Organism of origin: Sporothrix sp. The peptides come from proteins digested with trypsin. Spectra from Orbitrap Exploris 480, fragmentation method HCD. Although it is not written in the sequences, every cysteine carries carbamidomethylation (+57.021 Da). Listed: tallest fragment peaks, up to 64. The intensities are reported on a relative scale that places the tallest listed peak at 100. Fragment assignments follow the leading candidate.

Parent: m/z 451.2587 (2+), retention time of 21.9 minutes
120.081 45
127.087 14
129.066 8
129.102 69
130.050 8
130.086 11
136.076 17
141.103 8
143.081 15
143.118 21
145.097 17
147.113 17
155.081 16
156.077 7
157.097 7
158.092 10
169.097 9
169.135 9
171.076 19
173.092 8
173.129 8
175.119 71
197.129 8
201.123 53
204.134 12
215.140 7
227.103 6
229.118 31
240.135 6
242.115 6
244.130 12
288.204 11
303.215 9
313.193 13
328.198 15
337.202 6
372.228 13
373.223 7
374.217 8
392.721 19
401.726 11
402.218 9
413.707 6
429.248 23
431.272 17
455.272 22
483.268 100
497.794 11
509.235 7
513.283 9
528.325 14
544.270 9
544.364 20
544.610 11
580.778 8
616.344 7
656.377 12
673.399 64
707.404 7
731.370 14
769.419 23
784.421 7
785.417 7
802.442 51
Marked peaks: 147.113 [y1], 303.215 [y2], 431.272 [y3], 544.364 [y4], 673.399 [y5], 337.202 [y5++], 802.442 [y6], 401.726 [y6++], 229.118 [b2], 129.102 [y1-H2O], 130.086 [y1-NH3], 656.377 [y5-NH3], 328.198 [y5-H2O++], 785.417 [y6-NH3], 392.721 [y6-H2O++], 201.123 [a2]
Candidate sequences:
#1 VEELQRK: 55%
#2 EVELQRK: 15%
Two adjacent residues could be the other way round.
Neutral mass: 900.503 Da